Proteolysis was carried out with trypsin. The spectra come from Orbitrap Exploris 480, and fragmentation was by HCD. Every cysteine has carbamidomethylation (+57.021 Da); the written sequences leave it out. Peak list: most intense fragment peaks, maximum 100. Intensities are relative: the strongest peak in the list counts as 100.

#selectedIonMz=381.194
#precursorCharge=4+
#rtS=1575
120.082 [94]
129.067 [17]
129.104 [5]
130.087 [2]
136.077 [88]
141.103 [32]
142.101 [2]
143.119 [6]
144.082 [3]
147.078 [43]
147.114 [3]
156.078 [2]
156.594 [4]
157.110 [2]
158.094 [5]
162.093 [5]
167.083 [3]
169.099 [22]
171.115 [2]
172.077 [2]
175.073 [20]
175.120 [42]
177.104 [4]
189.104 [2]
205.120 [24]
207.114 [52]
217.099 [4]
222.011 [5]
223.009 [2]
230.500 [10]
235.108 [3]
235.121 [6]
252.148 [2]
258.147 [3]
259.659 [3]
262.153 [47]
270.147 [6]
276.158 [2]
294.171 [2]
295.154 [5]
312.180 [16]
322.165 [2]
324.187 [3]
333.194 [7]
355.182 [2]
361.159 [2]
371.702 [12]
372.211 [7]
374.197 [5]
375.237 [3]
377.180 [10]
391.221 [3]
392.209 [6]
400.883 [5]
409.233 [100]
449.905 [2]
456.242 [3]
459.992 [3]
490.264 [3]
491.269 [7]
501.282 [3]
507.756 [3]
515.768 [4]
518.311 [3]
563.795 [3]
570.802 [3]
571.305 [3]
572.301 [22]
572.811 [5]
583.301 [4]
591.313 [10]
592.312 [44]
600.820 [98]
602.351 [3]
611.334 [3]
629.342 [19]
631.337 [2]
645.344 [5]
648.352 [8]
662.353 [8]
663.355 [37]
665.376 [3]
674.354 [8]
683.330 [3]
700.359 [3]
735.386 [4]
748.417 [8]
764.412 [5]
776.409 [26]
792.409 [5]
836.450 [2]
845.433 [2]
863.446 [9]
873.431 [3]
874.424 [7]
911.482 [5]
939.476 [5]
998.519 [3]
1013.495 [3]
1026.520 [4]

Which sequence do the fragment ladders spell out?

The precursor at m/z 381.194, charge 4+, has a neutral mass of 1520.747 Da.

y ions in order from the C-terminus, measured from water plus a proton (19.018):
y1 175.120: +156.102 = R
y2 312.180: +137.060 = H
y3 409.233: +97.053 = P
y4 572.301: +163.068 = Y
y5 700.359: +128.058 = Q
y7 874.424: +174.065 = a gap consistent with S + S
Subtracting the last y ion from MH+: 647.33 = residues not identified by this step

From the N-terminus, the b series, with one proton (1.007) as its origin:
b2 175.073: +174.066 = a gap consistent with S + S
b 648.352: +473.279 = residues not identified by this step
b 735.386: +87.034 = S

Between the cleavages of b 735.386 and y 700.359, by the precursor mass: 87.02 = S

Putting the steps together: [174.066 Da][473.279 Da]SSQYPHR. This is not a full sequence.

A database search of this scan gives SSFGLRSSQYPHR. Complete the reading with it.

174.066 Da is SS, whose residues add up to 174.064.
473.279 Da is FGLR, whose residues add up to 473.275.
Peptide mass: 1520.748 Da (calculated).

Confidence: very high, 99%
Fragment ions:
409.233  y3
600.820  y10^2
120.082  imm(F)
136.077  imm(Y)
207.114  internal SF-CO
592.312  y10-NH3^2
147.078  a2
175.120  y1
205.120  y3^2
572.301  y4
175.073  b2
312.180  y2
674.354  y11^2
648.352  b6
874.424  y7
392.209  y3-NH3
235.121  internal PH
143.119  internal GL-CO
295.154  y2-NH3
158.094  y1-NH3
400.883  y10^3
735.386  b7
156.594  y2^2
217.099  internal SF-H2O
515.768  y8^2
1013.495  y8-NH3
700.359  y5
563.795  y9-NH3^2
683.330  y5-NH3
391.221  y3-H2O
235.108  internal SF
157.110  y1-H2O
294.171  y2-H2O
171.115  internal GL
449.905  y11^3